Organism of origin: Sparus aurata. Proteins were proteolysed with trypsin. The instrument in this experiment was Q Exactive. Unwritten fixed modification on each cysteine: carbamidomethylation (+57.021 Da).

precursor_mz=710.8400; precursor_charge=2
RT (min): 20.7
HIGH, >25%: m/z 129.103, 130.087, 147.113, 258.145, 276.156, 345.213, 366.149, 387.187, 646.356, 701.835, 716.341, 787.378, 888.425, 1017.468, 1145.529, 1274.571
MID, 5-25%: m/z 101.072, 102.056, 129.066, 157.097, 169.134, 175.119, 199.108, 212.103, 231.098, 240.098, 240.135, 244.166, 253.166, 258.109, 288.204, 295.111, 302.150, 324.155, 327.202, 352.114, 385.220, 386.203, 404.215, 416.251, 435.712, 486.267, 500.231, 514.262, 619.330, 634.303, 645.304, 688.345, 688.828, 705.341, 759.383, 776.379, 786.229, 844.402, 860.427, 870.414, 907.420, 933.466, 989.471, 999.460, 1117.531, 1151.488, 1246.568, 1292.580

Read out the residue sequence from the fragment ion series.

With a charge of 2+, the precursor at m/z 710.8400 amounts to 1419.665 Da as a neutral molecule.

y ions: C-terminus first, starting mass water plus a proton (19.018):
y1 147.113: +128.095 = K
y2 276.156: +129.043 = E
y3 404.215: +128.059 = Q
y5 634.303: +230.088 = a gap that may be E + T (this step gives no order)
y6 705.341: +71.038 = A
y7 776.379: +71.038 = A
y8 907.420: +131.041 = M
y10 1151.488: +244.068 = a gap that may be D + E (this step gives no order)
From the end of the y ladder to the whole peptide (MH+): 269.18 = a gap that may be L/I + R (this step gives no order)

Start at 1.007 (a proton) and follow the b series from the N-terminus:
b ion 385.220: +384.213 = a gap, left open
b ion 514.262: +129.042 = E
b ion 645.304: +131.042 = M
b ion 716.341: +71.037 = A
b ion 787.378: +71.037 = A
b ion 888.425: +101.047 = T
b ion 1017.468: +129.043 = E
b ion 1145.529: +128.061 = Q
b ion 1274.571: +129.042 = E
Step from the last b ion to MH+ less water: 128.09 = K

Joining the ladders at b 385.220 and y 1151.488: 115.03 = D

From these steps alone: [269.18 Da]DEMAATEQEK.

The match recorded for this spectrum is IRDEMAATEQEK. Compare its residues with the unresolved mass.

269.18 Da is IR, whose residues add up to 269.185.
The peptide's calculated mass is 1419.666 Da.

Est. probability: 0.99
Peak identities: imm(Q) = 101.072, imm(E) = 102.056, y1-H2O = 129.103, y1-NH3 = 130.087, y1 = 147.113, int(TE) = 231.098, int(EQ-H2O) = 240.098, b2-NH3 = 253.166, int(EQ) = 258.109, y2-H2O = 258.145, y2 = 276.156, b3 = 385.220, y3-H2O = 386.203, y3-NH3 = 387.187, y3 = 404.215, b8-H2O++ = 435.712, a4 = 486.267, b9-H2O++ = 500.231, b4 = 514.262, y5 = 634.303, b5 = 645.304, a6 = 688.345, precursor-H2O++ = 701.835, y6 = 705.341, b6 = 716.341, a7 = 759.383, y7 = 776.379, b7 = 787.378, a8 = 860.427, b8-H2O = 870.414, b8 = 888.425, y8 = 907.420, a9 = 989.471, b9-H2O = 999.460, b9 = 1017.468, a10 = 1117.531, b10 = 1145.529, y10 = 1151.488, a11 = 1246.568, b11 = 1274.571